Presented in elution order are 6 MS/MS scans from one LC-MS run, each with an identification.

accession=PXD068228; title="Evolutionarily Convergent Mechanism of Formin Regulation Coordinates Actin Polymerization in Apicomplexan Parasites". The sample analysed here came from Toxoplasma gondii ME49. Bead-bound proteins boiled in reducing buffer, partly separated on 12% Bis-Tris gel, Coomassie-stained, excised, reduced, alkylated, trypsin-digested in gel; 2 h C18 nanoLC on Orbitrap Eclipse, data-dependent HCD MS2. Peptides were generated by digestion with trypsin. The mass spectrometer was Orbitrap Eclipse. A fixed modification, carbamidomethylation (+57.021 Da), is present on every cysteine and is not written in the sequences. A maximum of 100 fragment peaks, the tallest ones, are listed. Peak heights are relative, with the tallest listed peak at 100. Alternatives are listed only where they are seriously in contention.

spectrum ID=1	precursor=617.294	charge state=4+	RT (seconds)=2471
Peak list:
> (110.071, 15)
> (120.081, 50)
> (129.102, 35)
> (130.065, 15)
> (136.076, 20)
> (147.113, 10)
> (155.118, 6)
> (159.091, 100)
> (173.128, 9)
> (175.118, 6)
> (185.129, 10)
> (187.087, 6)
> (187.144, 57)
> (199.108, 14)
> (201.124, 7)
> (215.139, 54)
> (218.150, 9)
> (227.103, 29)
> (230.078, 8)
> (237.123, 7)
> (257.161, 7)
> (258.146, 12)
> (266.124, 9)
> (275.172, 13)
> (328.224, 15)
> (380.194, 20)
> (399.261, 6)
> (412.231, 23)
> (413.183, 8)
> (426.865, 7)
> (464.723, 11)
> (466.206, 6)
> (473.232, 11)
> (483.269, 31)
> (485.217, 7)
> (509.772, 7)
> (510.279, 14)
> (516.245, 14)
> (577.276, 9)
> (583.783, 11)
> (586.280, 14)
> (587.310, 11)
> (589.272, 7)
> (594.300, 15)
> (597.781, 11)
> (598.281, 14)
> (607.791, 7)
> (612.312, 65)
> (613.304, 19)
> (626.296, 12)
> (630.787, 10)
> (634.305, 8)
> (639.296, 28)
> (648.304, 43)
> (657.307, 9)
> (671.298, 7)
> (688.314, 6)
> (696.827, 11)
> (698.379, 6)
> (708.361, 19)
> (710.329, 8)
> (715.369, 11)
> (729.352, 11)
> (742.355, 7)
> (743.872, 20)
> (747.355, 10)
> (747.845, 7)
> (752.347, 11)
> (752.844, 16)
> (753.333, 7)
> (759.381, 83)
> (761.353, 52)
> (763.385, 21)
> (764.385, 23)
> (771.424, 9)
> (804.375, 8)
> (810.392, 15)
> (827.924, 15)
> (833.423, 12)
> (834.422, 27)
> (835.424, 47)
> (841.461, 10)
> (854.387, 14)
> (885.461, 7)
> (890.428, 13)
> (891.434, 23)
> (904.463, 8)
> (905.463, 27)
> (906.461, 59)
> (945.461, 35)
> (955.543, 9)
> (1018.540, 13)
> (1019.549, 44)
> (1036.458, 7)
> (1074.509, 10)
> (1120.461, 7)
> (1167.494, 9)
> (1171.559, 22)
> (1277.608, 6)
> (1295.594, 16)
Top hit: KSTVTTHEM(ox)YTPEWFEAHQK
Assignment confidence: fairly high
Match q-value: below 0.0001
Organism: Toxoplasma gondii
Matched peaks: 110.07 imm(H), 120.08 imm(F), 129.10 y1-H2O, 136.08 imm(Y), 147.11 y1, 159.09 b3(2+), 173.13 TV-CO internal, 199.11 b2-NH3, 201.12 TV internal, 227.10 PE internal, 257.16 y2-H2O, 258.15 y2-NH3, 266.12 HQ internal, 275.17 y2, 380.19 y6(2+), 412.23 y3, 413.18 PEW internal, 464.72 y7-NH3(2+), 466.21 EAHQ internal, 473.23 y7(2+), 483.27 y4, 485.22 FEAH internal, 516.25 b9(2+), 577.28 y9-H2O(2+), 586.28 y9(2+), 589.27 b10-NH3(2+), 594.30 y5-H2O, 597.78 b10(2+), 598.28 b10(2+)+i, 612.31 y5, 639.30 b11-H2O(2+), 648.30 b11(2+), 688.31 b12-NH3(2+), 696.83 b12(2+), 742.36 y6-NH3, 752.35 b13-H2O(2+), 752.84 b13-NH3(2+), 759.38 y6, 761.35 b13(2+), 854.39 b14(2+), 945.46 y7, 1074.51 y8, 1171.56 y9, 1295.59 b11

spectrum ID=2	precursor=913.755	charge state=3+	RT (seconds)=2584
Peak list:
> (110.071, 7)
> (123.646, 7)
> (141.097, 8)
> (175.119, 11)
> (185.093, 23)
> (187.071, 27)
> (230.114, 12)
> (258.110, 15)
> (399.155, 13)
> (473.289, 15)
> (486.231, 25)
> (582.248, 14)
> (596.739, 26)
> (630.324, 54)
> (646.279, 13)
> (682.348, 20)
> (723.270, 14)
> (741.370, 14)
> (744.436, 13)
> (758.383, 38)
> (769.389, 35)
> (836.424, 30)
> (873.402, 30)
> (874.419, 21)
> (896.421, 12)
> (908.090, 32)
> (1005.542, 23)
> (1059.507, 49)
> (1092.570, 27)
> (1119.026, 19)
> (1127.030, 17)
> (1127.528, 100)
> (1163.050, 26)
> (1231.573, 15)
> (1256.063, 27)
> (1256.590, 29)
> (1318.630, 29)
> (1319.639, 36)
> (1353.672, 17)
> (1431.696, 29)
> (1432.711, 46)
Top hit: QTGEAPSDNDGHVLSTASVDQPGTAER
Assignment confidence: fairly high
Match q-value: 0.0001
Organism: Toxoplasma gondii
Matched peaks: 110.07 imm(H), 175.12 y1, 230.11 b2, 258.11 GEA internal, 399.16 b4-NH3, 596.74 b12-NH3(2+), 630.32 y6, 758.38 y7, 873.40 y8, 908.09 precursor-NH3(3+), 1059.51 y10, 1127.03 y22(2+), 1231.57 y12, 1318.63 y13, 1319.64 y13+i, 1431.70 y14, 1432.71 y14+i

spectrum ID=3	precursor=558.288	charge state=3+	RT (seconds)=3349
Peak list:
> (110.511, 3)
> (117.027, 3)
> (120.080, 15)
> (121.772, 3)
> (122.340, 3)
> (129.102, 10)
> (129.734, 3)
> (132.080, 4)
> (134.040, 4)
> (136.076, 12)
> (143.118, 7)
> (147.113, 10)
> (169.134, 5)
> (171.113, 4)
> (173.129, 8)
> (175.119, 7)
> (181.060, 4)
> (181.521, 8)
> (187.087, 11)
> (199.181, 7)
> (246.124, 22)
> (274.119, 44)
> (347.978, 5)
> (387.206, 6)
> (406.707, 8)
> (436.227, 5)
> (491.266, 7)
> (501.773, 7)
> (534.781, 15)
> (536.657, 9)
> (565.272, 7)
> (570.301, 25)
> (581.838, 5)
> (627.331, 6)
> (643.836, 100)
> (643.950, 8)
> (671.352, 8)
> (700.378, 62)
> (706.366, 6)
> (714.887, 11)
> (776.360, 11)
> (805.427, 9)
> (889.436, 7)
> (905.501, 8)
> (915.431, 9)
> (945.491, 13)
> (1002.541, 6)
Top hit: SWIFASPGRPASSPGR
Assignment confidence: fairly high
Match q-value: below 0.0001
Organism: Toxoplasma gondii
Matched peaks: 120.08 imm(F), 175.12 y1, 246.12 a2, 274.12 b2, 387.21 b3, 491.27 y10(2+), 534.78 y11(2+), 570.30 y12(2+), 643.84 y13(2+), 671.35 y7, 700.38 y14(2+)

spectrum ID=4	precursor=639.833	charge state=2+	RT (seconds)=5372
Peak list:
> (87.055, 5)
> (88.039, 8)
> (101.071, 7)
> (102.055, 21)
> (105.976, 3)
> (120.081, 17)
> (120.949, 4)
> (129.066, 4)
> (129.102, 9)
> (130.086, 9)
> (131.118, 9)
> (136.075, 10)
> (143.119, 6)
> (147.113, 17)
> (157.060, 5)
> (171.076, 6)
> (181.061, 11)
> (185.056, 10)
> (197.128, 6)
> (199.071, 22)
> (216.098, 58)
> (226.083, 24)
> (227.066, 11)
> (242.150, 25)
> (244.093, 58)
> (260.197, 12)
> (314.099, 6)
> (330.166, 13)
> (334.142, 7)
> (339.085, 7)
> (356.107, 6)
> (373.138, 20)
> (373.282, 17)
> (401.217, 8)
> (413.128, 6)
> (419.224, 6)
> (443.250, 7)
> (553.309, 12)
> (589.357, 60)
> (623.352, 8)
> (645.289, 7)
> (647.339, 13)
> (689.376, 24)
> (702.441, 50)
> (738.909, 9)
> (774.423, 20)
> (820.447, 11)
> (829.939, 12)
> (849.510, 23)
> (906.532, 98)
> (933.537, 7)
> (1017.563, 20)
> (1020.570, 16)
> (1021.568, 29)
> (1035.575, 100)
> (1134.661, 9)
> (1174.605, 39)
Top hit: NEEGFITDLLK
Assignment confidence: high
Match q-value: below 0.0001
Organism: Toxoplasma gondii
Matched peaks: 87.06 a1, 88.04 imm(D), 102.06 imm(E), 120.08 imm(F), 129.10 y1-H2O, 130.09 y1-NH3, 147.11 y1, 216.10 a2, 226.08 b2-H2O, 227.07 b2-NH3, 244.09 b2, 260.20 y2, 330.17 ITD internal, 334.14 EGF internal, 356.11 b3-NH3, 373.14 b3, 373.28 y3, 413.13 b4-NH3, 443.25 ITDL internal, 589.36 y5, 702.44 y6, 849.51 y7, 906.53 y8, 1017.56 y9-H2O, 1035.58 y9

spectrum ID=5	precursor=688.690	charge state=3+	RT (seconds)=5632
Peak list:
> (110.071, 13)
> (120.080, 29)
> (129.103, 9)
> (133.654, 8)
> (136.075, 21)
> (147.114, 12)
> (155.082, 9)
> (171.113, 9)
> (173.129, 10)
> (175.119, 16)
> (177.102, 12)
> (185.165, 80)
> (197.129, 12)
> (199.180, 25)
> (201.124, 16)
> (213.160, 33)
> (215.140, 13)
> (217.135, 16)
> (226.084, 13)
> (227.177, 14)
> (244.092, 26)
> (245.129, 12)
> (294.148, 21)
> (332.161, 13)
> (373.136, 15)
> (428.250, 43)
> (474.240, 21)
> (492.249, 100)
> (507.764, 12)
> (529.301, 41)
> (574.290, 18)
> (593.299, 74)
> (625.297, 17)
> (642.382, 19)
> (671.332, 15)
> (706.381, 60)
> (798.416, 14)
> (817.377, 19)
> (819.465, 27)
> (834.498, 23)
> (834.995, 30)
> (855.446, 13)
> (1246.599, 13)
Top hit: LVSEPFSIENELLTPTM(ox)K
Assignment confidence: fairly high
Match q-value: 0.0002
Organism: Toxoplasma gondii
Matched peaks: 120.08 imm(F), 129.10 y1-H2O, 147.11 y1, 173.13 SI-CO internal, 185.17 a2, 197.13 LT-H2O internal, 199.18 LL-CO internal, 201.12 SI internal, 213.16 b2, 215.14 LT internal, 217.14 PF-CO internal, 226.08 EN-H2O internal, 227.18 LL internal, 244.09 EN internal, 245.13 PF internal, 294.15 y2, 332.16 PFS internal, 373.14 ENE internal, 428.25 y4-CH4SO, 474.24 y4-H2O, 492.25 y4, 529.30 y5-CH4SO, 574.29 PFSIE internal, 593.30 y5, 642.38 y6-CH4SO, 706.38 y6, 819.47 y7

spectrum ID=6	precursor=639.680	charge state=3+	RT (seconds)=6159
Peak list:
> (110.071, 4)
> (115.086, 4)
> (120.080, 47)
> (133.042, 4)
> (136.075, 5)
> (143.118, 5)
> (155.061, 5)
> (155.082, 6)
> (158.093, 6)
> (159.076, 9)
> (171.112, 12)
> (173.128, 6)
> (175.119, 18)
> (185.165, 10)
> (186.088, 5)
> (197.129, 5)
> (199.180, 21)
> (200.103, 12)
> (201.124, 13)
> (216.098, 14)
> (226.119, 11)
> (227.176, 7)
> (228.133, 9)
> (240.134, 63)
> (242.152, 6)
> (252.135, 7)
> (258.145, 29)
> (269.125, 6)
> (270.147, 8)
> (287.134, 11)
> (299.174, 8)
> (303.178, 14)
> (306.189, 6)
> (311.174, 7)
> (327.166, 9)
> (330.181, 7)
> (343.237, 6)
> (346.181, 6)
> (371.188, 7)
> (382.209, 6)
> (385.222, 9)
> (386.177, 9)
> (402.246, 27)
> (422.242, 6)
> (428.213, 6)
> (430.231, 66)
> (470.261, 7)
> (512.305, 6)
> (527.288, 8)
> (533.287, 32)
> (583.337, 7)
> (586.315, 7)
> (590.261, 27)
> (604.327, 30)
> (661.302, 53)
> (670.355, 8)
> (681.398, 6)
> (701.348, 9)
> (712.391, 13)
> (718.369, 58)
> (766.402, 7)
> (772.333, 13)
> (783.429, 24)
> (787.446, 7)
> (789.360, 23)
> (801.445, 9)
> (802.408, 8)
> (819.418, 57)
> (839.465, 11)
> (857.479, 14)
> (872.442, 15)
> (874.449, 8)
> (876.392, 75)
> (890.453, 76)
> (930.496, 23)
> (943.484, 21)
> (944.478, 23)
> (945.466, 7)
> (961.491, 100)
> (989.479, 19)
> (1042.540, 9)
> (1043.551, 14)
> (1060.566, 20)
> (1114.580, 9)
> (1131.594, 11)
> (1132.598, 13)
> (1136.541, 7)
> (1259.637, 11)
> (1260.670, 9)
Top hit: ASVLSSLGAAVAATNAMVQR
Assignment confidence: high
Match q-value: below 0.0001
Organism: Toxoplasma gondii
Matched peaks: 143.12 LG-CO internal, 158.09 y1-NH3, 159.08 b2, 171.11 LG internal, 173.13 LS-CO internal, 175.12 y1, 186.09 NA internal, 200.10 GAA internal, 201.12 LS internal, 216.10 TN internal, 228.13 VQ internal, 240.13 b3-H2O, 242.15 LGA internal, 258.15 b3, 269.13 ATN-H2O internal, 287.13 ATN internal, 299.17 GAAV internal, 303.18 y2, 385.22 y3-NH3, 402.25 y3, 527.29 b6-H2O, 533.29 y4, 604.33 y5, 701.35 y6-NH3, 718.37 y6, 819.42 y7, 839.47 b10-H2O, 857.48 b10, 872.44 y8-H2O, 890.45 y8, 943.48 y9-H2O, 944.48 y9-NH3, 961.49 y9, 1042.54 y10-H2O, 1060.57 y10, 1114.58 y11-NH3, 1131.59 y11, 1132.60 y11+i, 1259.64 y13
Further peaks fit a co-eluting peptide: LLEQVEAFLSQACPGEK, 3+, precursor 640.32. Ions: 227.18 b2, 430.23 y4, 590.26 y5, 661.30 y6, 712.39 b6, 783.43 b7, 789.36 y7, 876.39 y8, 930.50 b8, 989.48 y9, 1136.54 y10